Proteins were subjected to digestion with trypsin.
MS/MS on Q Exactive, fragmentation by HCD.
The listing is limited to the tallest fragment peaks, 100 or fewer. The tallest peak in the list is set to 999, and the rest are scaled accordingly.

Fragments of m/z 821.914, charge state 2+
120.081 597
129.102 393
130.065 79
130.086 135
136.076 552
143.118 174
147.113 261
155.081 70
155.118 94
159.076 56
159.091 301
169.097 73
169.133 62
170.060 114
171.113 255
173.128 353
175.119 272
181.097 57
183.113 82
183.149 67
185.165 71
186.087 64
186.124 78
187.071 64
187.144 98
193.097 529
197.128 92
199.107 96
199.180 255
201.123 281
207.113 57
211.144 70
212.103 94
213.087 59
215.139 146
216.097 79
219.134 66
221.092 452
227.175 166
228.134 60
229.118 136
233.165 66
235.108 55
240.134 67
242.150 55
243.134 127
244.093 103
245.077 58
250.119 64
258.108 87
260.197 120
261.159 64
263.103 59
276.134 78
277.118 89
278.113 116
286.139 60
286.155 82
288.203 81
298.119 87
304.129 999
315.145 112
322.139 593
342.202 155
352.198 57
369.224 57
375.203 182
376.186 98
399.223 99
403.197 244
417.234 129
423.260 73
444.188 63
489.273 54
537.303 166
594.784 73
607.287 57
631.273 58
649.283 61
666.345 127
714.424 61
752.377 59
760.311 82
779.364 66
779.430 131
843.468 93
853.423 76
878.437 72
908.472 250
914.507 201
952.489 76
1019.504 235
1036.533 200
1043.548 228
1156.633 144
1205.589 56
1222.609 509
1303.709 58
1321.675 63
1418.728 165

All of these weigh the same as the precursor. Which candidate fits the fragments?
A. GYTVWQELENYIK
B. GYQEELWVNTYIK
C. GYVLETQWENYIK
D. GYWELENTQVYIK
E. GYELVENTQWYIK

Chosen: A (GYTVWQELENYIK). b and y ions that find a matching peak: 13 for A, 4 for B, 6 for C, 4 for D and 5 for E.

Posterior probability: 0.99
Fragment matches: y1-H2O = 129.102, y1-NH3 = 130.086, Y immonium = 136.076, y1 = 147.113, W immonium = 159.091, int TV-CO = 173.128, int TV-H2O = 183.113, a2 = 193.097, int TV = 201.123, int EL-CO = 215.139, int EN-CO = 216.097, b2 = 221.092, int EL = 243.134, int EN = 244.093, int NY-CO = 250.119, int QE = 258.108, y2 = 260.197, int NY = 278.113, int VW = 286.155, b3-H2O = 304.129, int WQ = 315.145, b3 = 322.139, b4-H2O = 403.197, y3 = 423.260, int WQE = 444.188, y4 = 537.303, b5 = 607.287, y5 = 666.345, y6 = 779.430, y7 = 908.472, y8-NH3 = 1019.504, y8 = 1036.533, y9-NH3 = 1205.589, y9 = 1222.609, y10 = 1321.675